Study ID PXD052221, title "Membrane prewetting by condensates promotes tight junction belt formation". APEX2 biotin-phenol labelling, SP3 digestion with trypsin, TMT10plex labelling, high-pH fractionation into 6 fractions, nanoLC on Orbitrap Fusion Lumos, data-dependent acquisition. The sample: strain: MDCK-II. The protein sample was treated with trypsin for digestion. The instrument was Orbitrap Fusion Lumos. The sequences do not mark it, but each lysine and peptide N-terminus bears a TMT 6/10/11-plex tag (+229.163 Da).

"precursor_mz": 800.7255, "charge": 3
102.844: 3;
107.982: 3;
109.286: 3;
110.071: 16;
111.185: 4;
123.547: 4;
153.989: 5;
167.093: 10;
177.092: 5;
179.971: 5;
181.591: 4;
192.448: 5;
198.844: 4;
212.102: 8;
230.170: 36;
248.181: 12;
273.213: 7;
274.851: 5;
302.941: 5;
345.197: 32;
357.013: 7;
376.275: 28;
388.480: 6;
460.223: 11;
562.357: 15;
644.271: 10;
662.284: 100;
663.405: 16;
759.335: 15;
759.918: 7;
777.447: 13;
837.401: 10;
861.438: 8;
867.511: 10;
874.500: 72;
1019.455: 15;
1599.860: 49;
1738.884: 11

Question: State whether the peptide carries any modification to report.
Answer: Yes, the peptide carries deamidation on N1.

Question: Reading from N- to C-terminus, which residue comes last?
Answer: Residue: lysine (K).

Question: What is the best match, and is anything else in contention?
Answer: N[+0.9840]DSDPPYGQQGHPNTWK 99%

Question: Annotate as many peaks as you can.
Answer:
- 376.28: y1
- 562.36: y2
- 663.41: y3
- 777.45: y4
- 874.50: y5
- 1738.88: y13
- 345.20: b1
- 460.22: b2
- 662.28: b4
- 759.34: b5
- 1019.46: b7
- 861.44: y13-NH3^2+
- 644.27: b4-H2O
- 212.10: internal PN
- 110.07: imm(H)
- 230.17: whole tag